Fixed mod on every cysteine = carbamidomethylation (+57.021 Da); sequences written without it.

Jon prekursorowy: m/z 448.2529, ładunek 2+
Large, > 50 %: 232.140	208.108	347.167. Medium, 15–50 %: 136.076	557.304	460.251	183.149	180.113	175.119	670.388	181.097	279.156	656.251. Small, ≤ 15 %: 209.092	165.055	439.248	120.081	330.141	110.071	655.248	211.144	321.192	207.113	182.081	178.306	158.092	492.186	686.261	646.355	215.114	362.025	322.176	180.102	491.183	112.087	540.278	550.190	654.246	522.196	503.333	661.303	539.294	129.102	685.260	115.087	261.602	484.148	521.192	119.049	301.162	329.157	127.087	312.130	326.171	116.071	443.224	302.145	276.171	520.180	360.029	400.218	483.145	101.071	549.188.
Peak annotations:
y1 +R	175.12
y2 +G	232.14
y3 +N[Deamidated]	347.17
y4 +L	460.25
y5 +P	557.30
y5²⁺	279.16
y6 +L	670.39
y1-NH3	158.09
y2-NH3	215.11
y3-H2O	329.16
y3-NH3	330.14
y4-NH3	443.22
y5-NH3	540.28
b2-H2O	208.11
b2-NH3	209.09
b3-H2O	321.19
b3-NH3	322.18
b6-H2O	646.36
a1	101.07
prec-H2O²⁺	439.25
PL-CO internal	183.15
PL internal	211.14
PLN[Deamidated] internal	326.17
R-NH3 immonium	112.09
Candidate peptides:
1. QPLPLN[Deamidated]GR: 0.99
Molecular formula: C39H66N12O12; Theoretical neutral mass: 894.4923 Da; Intensity explained: 63%; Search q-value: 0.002; Organism: Scylla paramamosain; Residues whose order the peaks leave open: Q1-P2

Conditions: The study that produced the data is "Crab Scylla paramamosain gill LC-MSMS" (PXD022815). Sampled organism(s): Scylla paramamosain. Digestion enzyme: trypsin. Mass spectrometer Orbitrap Fusion Lumos, fragmentation HCD.